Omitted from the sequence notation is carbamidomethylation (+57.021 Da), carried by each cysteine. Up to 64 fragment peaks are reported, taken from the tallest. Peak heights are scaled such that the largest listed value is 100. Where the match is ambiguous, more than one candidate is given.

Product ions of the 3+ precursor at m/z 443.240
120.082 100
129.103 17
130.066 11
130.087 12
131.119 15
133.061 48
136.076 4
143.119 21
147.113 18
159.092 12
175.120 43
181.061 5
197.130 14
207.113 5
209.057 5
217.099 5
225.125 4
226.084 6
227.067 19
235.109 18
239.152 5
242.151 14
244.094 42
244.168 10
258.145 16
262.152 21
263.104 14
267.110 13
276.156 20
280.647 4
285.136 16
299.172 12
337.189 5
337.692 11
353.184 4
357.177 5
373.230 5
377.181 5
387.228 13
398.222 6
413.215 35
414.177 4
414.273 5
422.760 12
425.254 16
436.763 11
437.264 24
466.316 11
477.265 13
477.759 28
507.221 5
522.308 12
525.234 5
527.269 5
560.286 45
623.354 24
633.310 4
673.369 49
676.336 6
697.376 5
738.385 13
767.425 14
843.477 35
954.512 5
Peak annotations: 147.113: y1 | 276.156: y2 | 413.215: y3 | 207.113: y3 2+ | 560.286: y4 | 280.647: y4 2+ | 673.369: y5 | 337.189: y5 2+ | 843.477: y7 | 244.094: b2 | 357.177: b3 | 129.103: y1-H2O | 130.087: y1-NH3 | 258.145: y2-H2O | 130.066: y2-NH3 2+ | 954.512: y8-NH3 | 477.265: y8-H2O 2+ | 477.759: y8-NH3 2+ | 226.084: b2-H2O | 227.067: b2-NH3 | 525.234: b5-NH3 | 242.151: int. QL | 267.110: int. HE | 285.136: int. FH | 299.172: int. LQG | 398.222: int. LFH | 414.177: int. FHE | 120.082: imm. F
Call: DQLQGILFHEK
Estimated confidence: almost certain
Molecular formula: C60H94N16O18
Calculated mass: 1326.6932 Da
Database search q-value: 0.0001
Order not fixed by the main ion series: D1-Q2, G5-I6

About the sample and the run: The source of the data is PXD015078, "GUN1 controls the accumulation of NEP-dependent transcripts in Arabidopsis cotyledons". The biological source of the sample is Arabidopsis thaliana. Soluble protein extracts from 6-day-old seedlings grown on plates with or without the plastid translation inhibitor lincomycin were analysed by DDA proteomics to find chloroplast transit peptide fragments. Wild type and gun1 mutants were compared; the runs here are wild type (Col-0) only. Sample details: strain: Col-0; genotype: wild type; material: seedlings (cotyledons); treatment: none (no lincomycin); time: 6 days after sowing; extract: soluble protein fraction. For digestion, trypsin was used. Instrument of acquisition: Q Exactive.